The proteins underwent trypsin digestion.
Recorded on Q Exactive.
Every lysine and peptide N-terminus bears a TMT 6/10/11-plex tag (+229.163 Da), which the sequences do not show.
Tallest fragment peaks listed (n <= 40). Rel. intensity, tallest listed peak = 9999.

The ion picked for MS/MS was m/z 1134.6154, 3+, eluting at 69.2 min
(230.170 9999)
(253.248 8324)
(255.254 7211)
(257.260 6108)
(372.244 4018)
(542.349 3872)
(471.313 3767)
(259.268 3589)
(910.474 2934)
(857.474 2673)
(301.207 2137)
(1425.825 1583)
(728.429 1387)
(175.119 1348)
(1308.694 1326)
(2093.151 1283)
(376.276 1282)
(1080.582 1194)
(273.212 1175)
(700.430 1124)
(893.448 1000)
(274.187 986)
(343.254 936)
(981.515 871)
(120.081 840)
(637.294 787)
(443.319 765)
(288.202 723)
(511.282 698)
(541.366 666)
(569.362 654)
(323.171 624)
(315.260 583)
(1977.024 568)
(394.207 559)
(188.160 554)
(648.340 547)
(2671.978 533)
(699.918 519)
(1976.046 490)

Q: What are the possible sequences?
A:
1. AAVAWEPNKPLTIEDVEVAPPQANEVR, probability 90%

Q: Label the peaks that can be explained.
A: 175.12 is y1 +R, 274.19 is y2 +V, 910.47 is y8, 981.52 is y9 +A, 1080.58 is y10 +V, 1308.69 is y12 +VE, 1977.02 is y18, 301.21 is b1 +A, 372.24 is b2 +A, 471.31 is b3 +V, 542.35 is b4 +A, 728.43 is b5 +W, 857.47 is b6 +E, 1425.83 is b9 +PNK, 893.45 is y8-NH3, 273.21 is a1, 443.32 is a3, 700.43 is a5, 323.17 is int PPQ, 394.21 is int APPQ, 569.36 is int PNK, 637.29 is int PPQANE, 230.17 is whole tag

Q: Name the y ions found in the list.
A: y1, y2, y8, y9, y10, y12 and y18.

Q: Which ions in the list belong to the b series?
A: b1, b2, b3, b4, b5, b6 and b9.

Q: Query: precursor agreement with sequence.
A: Error in ppm: -4.5 (calculated m/z 1134.6205).